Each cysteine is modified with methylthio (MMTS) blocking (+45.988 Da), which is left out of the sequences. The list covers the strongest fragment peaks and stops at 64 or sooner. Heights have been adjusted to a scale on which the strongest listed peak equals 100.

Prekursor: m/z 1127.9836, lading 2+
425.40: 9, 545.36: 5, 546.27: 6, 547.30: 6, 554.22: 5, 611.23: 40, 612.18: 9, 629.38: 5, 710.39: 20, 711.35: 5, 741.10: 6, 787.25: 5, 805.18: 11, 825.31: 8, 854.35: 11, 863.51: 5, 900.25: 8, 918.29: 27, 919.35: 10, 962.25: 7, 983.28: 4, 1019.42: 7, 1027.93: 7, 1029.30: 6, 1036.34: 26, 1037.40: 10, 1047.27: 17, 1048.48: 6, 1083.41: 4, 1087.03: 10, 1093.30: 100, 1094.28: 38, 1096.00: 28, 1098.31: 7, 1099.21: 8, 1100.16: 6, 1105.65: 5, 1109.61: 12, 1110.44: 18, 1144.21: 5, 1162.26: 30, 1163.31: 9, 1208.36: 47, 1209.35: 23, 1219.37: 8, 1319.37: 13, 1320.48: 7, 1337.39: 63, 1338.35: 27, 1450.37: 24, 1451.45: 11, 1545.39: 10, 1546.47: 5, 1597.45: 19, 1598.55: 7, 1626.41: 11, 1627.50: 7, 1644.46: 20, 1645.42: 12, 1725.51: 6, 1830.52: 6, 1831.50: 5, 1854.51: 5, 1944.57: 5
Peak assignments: [(554.22, "y4+"), (611.23, "y5+"), (710.39, "y6+"), (825.31, "y7+"), (1036.34, "y9+"), (1093.30, "y10+"), (547.30, "y10++"), (1208.36, "y11+"), (1337.39, "y12+"), (1450.37, "y13+"), (1597.45, "y14+"), (1725.51, "y15+"), (863.51, "y15++"), (1854.51, "y16+"), (1027.93, "y18++"), (805.18, "b7+"), (918.29, "b8+"), (1047.27, "b9+"), (1162.26, "b10+"), (1219.37, "b11+"), (1545.39, "b14+"), (1644.46, "b15+"), (1830.52, "b17+"), (1319.37, "y12-H2O+"), (854.35, "y15-H2O++"), (983.28, "y17-H2O++"), (1083.41, "y19-H2O++"), (787.25, "b7-H2O+"), (900.25, "b8-H2O+"), (1029.30, "b9-H2O+"), (1144.21, "b10-H2O+"), (1626.41, "b15-H2O+"), (1944.57, "b18-NH3+"), (612.18, "y5+ isotope"), (711.35, "y6+ isotope"), (919.35, "b8+ isotope"), (1037.40, "y9+ isotope"), (1094.28, "y10+ isotope"), (1163.31, "b10+ isotope"), (1209.35, "y11+ isotope"), (1338.35, "y12+ isotope"), (1451.45, "y13+ isotope"), (1546.47, "b14+ isotope"), (1598.55, "y14+ isotope"), (1645.42, "b15+ isotope"), (1831.50, "b17+ isotope")]
Candidate sequences: {"AEAEEQM(+15.99)IEDGPNDVGEMFK": "90%"}
Modifications: oxidation on M7
Calculated mass: 2253.9406 Da
From protein: Cytochrome c1 (BEMITA_LOCUS985, A0A9N9ZZY1)
Organism: Bemisia tabaci
Measured neutral mass: 2253.953 Da
Residues whose order the peaks leave open: A1-E2, A3-E4, P12-N13, M18-K20

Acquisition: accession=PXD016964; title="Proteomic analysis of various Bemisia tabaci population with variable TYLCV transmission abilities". Sampled organism(s): Bemisia tabaci. Experimental condition: material: whole adult insects; medium: cotton seedlings. The digestion used trypsin. Instrument = LTQ Orbitrap Velos. Low-resolution MS/MS; allow 0.5 m/z on fragment masses.